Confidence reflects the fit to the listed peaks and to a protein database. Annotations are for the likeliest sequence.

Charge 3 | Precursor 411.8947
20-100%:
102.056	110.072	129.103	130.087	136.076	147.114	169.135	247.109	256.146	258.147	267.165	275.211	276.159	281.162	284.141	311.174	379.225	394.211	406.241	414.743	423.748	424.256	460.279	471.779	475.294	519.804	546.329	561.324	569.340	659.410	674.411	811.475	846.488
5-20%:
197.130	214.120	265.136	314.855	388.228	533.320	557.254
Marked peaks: y1-H2O at 129.103; y5 at 546.329; y1 at 147.114; y1-NH3 at 130.087; y8^2+ at 471.779; y6 at 659.410; imm Y at 136.076; y2 at 275.211; imm E at 102.056; y4 at 475.294; y7-NH3^2+ at 414.743; y8^3+ at 314.855; b4-H2O at 557.254
Best hit: QYPWLAAEKK (99%)
Calculated monoisotopic mass: 1232.6554 Da; Mass error: +5.6 ppm; Matched intensity: 33%; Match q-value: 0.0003; Measured neutral mass: 1232.662 Da; Stretches of unproven order: Q1-Y2, P3-W4, A7-E8

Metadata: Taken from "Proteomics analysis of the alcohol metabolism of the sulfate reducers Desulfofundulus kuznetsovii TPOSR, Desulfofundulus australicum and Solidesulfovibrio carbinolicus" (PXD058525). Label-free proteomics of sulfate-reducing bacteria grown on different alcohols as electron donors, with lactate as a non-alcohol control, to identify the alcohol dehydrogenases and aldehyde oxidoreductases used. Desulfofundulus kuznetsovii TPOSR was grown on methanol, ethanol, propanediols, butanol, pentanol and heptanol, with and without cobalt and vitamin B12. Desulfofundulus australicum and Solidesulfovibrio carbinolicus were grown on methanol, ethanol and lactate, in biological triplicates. The sample: material: cells; genotype: wild type; treatment: electron donor: methanol; dose: 20 mM; medium: sulfate basal medium with cobalt and vitamin B12; time: mid-exponential phase. The protease here was trypsin. Spectra were recorded on Orbitrap Exploris 480 using HCD fragmentation.